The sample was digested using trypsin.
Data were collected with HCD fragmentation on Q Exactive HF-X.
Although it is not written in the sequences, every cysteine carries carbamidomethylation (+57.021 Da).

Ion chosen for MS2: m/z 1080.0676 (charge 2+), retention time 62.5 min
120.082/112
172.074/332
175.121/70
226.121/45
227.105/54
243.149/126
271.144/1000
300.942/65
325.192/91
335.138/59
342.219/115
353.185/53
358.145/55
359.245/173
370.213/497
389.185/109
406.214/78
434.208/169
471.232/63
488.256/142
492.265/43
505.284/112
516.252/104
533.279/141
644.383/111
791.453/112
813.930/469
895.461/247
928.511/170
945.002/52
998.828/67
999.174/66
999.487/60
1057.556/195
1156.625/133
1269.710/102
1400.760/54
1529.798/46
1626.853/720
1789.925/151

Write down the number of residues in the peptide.
A total of 19 residues.

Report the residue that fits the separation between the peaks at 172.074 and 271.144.
A difference of 99.070 is observed; it matches valine (V), residue mass 99.068.

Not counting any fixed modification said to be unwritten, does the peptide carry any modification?
No, there is none to report.

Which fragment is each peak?
- imm(F), 120.08
- b2, 172.07
- y1, 175.12
- internal PE, 227.11
- a3, 243.15
- b3, 271.14
- y3-NH3, 342.22
- b4-NH3, 353.19
- internal PEM, 358.15
- y3, 359.25
- b4, 370.21
- internal PEML, 471.23
- a5, 505.28
- b5-NH3, 516.25
- b5, 533.28
- y6, 644.38
- y7, 791.45
- y14++, 813.93
- y15++, 895.46
- y8, 928.51
- y16++, 945.00
- y9, 1057.56
- y10, 1156.63
- y11, 1269.71
- y12, 1400.76
- y13, 1529.80
- y14, 1626.85
- y15, 1789.93

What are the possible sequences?
GNVVYPEMLVEHFGLDALR (prob. 98%)

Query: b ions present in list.
b2, b3, b4 and b5.

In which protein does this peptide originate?
Methionine--tRNA ligase (metG, A0AAW9JS14, Carnobacterium maltaromaticum), residues 315 to 333.

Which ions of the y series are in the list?
y1, y3, y6, y7, y8, y9, y10, y11, y12, y13, y14, y15 and y16.

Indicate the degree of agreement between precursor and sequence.
The deviation from the calculated m/z of 1080.0513 is +15.1 ppm.